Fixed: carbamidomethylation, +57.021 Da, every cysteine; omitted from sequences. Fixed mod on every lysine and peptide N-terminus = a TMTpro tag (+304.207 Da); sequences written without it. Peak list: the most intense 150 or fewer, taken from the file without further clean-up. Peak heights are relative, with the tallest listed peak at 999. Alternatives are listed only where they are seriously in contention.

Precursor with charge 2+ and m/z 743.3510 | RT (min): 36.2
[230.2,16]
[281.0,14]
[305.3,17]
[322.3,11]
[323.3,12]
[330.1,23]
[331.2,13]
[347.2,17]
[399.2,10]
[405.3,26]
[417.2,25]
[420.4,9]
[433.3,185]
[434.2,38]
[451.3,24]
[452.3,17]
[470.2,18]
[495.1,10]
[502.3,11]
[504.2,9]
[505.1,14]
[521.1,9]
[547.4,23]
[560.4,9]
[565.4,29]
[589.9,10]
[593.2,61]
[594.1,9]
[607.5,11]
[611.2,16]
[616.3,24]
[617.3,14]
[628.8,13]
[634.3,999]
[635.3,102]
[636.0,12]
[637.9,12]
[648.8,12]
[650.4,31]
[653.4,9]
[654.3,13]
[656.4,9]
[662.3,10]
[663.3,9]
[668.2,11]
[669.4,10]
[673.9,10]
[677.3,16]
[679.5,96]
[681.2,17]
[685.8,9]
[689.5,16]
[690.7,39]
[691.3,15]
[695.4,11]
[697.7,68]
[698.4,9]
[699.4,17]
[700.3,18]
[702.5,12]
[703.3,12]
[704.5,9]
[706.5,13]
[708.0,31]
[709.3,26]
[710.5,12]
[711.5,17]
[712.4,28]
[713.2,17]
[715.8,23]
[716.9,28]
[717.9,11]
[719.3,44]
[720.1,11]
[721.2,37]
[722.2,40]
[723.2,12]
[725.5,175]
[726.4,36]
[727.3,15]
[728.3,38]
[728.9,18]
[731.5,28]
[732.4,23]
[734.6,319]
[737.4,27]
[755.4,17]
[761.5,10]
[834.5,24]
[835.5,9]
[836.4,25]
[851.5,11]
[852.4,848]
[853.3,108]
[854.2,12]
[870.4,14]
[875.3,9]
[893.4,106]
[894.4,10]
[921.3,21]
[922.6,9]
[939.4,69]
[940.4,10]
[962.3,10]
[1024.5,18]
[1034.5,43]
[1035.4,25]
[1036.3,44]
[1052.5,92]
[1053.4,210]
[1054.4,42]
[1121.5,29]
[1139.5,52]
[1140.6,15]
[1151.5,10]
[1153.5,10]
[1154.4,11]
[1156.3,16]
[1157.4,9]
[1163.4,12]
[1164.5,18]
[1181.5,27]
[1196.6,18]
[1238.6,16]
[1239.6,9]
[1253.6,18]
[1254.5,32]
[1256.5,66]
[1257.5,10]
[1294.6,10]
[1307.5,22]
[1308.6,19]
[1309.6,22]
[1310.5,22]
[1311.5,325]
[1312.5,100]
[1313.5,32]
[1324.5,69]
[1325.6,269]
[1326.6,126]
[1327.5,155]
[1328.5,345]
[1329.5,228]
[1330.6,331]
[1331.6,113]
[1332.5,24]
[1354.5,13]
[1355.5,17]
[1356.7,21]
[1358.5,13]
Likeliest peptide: QCGSDSLSGDR
Confidence in the match: confident, 99%
PTMs: only the fixed ones
Chemical formula: C51[13C]7H97N17[15N]2O24S
Precursor error: +1.6 ppm
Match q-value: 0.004
Taxon: Homo sapiens
Order taken from the database: G9-D10
Peak assignments: 434.2 = y4, 547.4 = y5, 634.3 = y6, 836.4 = y8, 893.4 = y9, 1053.4 = y10, 433.3 = b1, 593.2 = b2, 650.4 = b3, 737.4 = b4, 852.4 = b5, 939.4 = b6, 1052.5 = b7, 1139.5 = b8, 1311.5 = b10, 330.1 = y3-NH3, 417.2 = y4-NH3, 616.3 = y6-H2O, 1036.3 = y10-NH3, 719.3 = b4-H2O, 834.5 = b5-H2O, 921.3 = b6-H2O, 1034.5 = b7-H2O, 1121.5 = b8-H2O, 405.3 = a1, 565.4 = a2, 709.3 = a4, 734.6 = precursor-H2O++, 594.1 = b2 isotope, 635.3 = y6 isotope, 720.1 = b4-H2O isotope, 835.5 = b5-H2O isotope, 853.3 = b5 isotope, 894.4 = y9 isotope, 940.4 = b6 isotope, 1054.4 = y10 isotope, 1140.6 = b8 isotope, 1312.5 = b10 isotope

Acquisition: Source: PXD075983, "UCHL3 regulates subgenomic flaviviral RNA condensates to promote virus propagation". The sample material stems from Homo sapiens. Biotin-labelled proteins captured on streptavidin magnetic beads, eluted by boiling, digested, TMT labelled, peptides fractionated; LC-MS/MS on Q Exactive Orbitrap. Recorded for this sample: strain: HEK293; material: streptavidin pulldown of cell lysate; extract: biotinylated proteins (BASU proximity labelling, streptavidin enrichment); mixed conditions: ZIKV sfRNA-BoxB or control RNA motif, Zika virus or mock infection. The enzyme used for digestion was trypsin. Recorded with CID fragmentation (instrument: Q Exactive HF). Expect fragment mass errors of up to 0.5 m/z.